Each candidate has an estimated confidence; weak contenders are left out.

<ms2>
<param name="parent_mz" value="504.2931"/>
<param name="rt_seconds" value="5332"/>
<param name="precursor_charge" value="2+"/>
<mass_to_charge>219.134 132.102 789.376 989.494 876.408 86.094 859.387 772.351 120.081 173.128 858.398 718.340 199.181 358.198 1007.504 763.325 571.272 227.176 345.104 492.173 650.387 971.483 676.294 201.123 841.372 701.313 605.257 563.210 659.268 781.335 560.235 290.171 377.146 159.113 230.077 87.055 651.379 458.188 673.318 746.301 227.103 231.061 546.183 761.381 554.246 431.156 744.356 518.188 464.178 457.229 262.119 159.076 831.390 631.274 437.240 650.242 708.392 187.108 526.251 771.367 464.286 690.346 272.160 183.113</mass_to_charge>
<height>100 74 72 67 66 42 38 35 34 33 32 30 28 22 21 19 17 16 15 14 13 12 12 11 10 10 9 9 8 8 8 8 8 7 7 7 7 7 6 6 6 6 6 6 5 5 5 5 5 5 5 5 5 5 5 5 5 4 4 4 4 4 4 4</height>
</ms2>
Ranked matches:
1) SVLGPPVPEI (0.98)
PTMs: none | Molecular formula: C47H78N10O14 | Source protein: Histone deacetylase complex subunit SAP130 (SAP130, Q9H0E3) | Residues: 773-782 | Organism: Homo sapiens | Neutral mass: 1006.572 Da
Fragment annotation: y1 132.10, y3 358.20, y7 708.39, b2 187.11, b7 650.39, a2 159.11
Likely interfering peptide: LLDDNFASI [z=2] - y2 219.13, b2 227.18, y3 290.17, y4 437.24, b4 457.23, b5 571.27, b6 718.34, y7 781.34, b7 789.38, b8 876.41

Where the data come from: The sample analysed here came from Homo sapiens. The sample: run type: fraction series; strain: SK-N-MC expressing HLA-A*02:01; material: cells; health: Ewing sarcoma; treatment: untreated; extract: HLA class I peptides (bb7.2 immunoprecipitation); fraction: 5. Proteolytic digestion was not part of the sample preparation. Note that the instrument was Orbitrap Fusion.